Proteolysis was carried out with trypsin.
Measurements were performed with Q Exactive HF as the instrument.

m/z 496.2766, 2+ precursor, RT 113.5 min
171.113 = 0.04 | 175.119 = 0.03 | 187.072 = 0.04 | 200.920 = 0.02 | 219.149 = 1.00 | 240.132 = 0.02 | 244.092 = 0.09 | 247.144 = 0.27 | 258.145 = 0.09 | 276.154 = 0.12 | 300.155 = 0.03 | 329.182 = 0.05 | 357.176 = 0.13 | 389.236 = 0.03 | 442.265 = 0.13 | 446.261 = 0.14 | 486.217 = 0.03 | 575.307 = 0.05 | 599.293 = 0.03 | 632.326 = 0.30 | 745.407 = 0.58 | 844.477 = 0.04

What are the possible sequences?
FVLGEGLEK - 99%

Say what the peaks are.
int LG	171.113
int GE	187.072
a2	219.149
int GEG	244.092
b2	247.144
y2-H2O	258.145
y2	276.154
int LGE	300.155
int LGEG	357.176
y3	389.236
y4	446.261
y5	575.307
y6	632.326
y7	745.407
y8	844.477